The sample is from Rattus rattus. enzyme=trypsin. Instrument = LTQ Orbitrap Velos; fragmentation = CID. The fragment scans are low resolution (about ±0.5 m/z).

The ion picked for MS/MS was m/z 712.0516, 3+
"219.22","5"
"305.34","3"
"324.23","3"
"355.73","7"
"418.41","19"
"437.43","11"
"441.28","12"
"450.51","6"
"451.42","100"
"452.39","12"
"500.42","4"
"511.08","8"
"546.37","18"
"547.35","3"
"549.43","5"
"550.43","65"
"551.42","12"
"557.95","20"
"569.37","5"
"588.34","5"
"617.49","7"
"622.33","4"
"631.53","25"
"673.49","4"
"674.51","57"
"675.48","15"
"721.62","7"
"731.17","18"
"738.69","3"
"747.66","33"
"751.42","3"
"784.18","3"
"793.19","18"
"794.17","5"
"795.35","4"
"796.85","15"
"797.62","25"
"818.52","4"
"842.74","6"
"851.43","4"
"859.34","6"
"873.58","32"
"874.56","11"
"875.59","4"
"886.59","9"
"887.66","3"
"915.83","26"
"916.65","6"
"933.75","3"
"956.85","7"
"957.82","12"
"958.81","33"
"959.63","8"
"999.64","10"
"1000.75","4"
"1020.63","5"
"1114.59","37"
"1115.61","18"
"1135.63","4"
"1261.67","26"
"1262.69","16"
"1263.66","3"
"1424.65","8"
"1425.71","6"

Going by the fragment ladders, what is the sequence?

The precursor's neutral mass is 2133.133 Da, given m/z 712.0516 and charge 3+.

y ions, from the C-terminus, starting at water plus a proton (19.018):
y1 451.42: +432.40 = K(+304.21)
y2 550.43: +99.01 = V
y4 873.58: +323.15 = a gap, perhaps C(+57.02) + Y, or H + W
y5 1020.63: +147.05 = F
y6 1135.63: +115.00 = D
MH+ - last y ion: 998.51 = unidentified residues

Series: b; read from: N-terminus; start: a proton (1.007):
b1 418.41: +417.40 = L/I with the terminal +304.21
b2 546.37: +127.96 = Q
b3 674.51: +128.14 = Q
b5 886.59: +212.08 = a gap, perhaps D + P, or L/I + V
b6 999.64: +113.05 = L/I
b7 1114.59: +114.95 = D
b8 1261.67: +147.08 = F
b9 1424.65: +162.98 = Y
How far from the last b ion to MH+ minus water? 691.48 = unidentified residues

b 1424.65 plus y 550.43 differs from the neutral mass plus two protons by 160.07 = C(+57.02)

Putting the steps together: [iTRAQ8plex]-LQQ<212.08>LDFYC[Carbamidomethyl]VK[iTRAQ8plex]. This is not a full sequence. Read L as L or I.

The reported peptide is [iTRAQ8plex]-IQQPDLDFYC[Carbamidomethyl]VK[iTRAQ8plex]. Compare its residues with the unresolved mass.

212.08 = PD (calculated 212.080)
The peptide's calculated mass is 2133.139 Da.

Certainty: 99%
Annotation:
- 451.42: y1
- 550.43: y2
- 674.51: b3
- 1114.59: b7
- 873.58: y4
- 1261.67: b8
- 631.53: b8 2+
- 557.95: b7 2+
- 418.41: b1
- 793.19: b10 2+
- 1115.61: b7 13C
- 546.37: b2
- 731.17: y9 2+
- 1262.69: b8 13C
- 675.48: b3 13C
- 452.39: y1 13C
- 551.42: y2 13C
- 437.43: y4 2+
- 874.56: y4 13C
- 999.64: b6
- 886.59: b5
- 511.08: y5 2+
- 1424.65: b9
- 355.73: y3 2+
- 1425.71: b9 13C
- 1020.63: y5
- 1000.75: b6 13C
- 1135.63: y6
- 500.42: b6 2+
- 673.49: y8-H2O 2+
- 547.35: b2 13C
- 887.66: b5 13C